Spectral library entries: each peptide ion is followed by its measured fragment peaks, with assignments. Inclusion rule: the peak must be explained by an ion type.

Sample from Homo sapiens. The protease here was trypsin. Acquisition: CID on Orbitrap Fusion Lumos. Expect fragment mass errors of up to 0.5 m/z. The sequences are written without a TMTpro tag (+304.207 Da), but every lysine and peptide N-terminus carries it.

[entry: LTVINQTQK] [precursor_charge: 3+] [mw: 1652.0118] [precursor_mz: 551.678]
mass/charge|INTENSITY|ion
545.62|999|precursor-18^3+
537.79|552|b7^2+
451.20|325|y1
579.25|219|y2
528.86|166|b7-18^2+
731.38|133|b4
461.59|124|y5^2+
487.21|121|b6^2+
340.49|96|y3^2+
593.33|87|b8-18^2+ or b8-17^2+
601.80|65|b8^2+
680.32|61|y3
452.32|59|y1 isotope
973.57|49|b6
845.53|41|b5
518.13|24|y6^2+
846.43|17|b5 isotope
Conf.: 99%

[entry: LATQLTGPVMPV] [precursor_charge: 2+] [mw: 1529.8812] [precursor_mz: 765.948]
mass/charge|INTENSITY|ion
1316.75|999|b10
1185.56|334|b9
932.42|264|b6
989.57|247|b7
831.44|170|b5
599.18|170|y6
346.07|132|y3
542.21|121|y5
756.80|121|precursor-18^2+
718.32|49|b4
Conf.: 99%